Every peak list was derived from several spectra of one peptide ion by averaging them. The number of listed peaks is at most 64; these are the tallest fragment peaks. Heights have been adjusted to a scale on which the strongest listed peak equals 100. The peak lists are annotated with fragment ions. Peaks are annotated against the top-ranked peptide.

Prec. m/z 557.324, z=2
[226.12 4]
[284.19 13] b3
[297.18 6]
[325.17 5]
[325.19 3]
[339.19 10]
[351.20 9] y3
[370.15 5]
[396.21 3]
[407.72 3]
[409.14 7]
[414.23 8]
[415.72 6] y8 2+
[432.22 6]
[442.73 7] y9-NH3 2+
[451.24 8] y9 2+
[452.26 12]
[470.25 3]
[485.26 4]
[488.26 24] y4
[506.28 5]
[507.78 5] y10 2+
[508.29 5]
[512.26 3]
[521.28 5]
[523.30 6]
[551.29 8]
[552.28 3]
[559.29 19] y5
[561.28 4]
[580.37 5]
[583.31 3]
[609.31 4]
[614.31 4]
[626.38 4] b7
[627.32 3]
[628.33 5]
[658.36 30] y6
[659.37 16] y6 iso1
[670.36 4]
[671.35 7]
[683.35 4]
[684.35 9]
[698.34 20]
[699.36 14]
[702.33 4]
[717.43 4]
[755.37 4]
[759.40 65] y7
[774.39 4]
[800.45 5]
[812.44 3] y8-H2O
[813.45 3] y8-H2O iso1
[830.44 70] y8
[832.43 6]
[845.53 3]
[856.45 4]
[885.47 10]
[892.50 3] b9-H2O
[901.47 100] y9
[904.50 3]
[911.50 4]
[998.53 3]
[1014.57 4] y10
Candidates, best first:
1. VLAATVAHFGK	99%
Elemental formula: C52H84N14O13; Cleavages seen: 8 of 10; Residues the ladder does not order: F9-K11

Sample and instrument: The analysed material came from Zea mays. The fragments were produced by CID.